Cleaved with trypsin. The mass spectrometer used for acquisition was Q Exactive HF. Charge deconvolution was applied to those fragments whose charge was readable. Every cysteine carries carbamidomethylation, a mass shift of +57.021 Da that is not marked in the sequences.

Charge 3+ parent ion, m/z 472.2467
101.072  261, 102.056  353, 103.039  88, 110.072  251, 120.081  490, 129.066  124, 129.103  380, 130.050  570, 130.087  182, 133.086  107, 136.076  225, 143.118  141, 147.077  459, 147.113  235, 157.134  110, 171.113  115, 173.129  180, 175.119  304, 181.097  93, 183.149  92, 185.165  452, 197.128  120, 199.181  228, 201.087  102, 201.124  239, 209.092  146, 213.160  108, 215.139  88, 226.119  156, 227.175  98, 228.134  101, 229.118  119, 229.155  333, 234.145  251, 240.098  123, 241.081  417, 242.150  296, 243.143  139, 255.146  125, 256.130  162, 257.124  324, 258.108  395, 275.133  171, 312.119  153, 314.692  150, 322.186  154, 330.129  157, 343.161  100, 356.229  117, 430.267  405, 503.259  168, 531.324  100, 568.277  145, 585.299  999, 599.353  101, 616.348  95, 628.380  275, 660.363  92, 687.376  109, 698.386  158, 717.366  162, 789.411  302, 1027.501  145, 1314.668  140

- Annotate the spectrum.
  - immonium Q, 101.072
- immonium E, 102.056
- y1-H2O, 129.066
- y1-NH3, 130.050
- y1, 147.077
- b2-NH3, 226.119
- b2, 243.143
- y2-H2O, 257.124
- y2-NH3, 258.108
- y2, 275.133
- EEA-H2O internal, 312.119
- EEA internal, 330.129
- LND internal, 343.161
- b3, 356.229
- b5-NH3, 568.277
- b5, 585.299
- b6, 698.386
- b9, 1027.501

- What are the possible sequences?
  * NKLNDLEEALQQ	0.99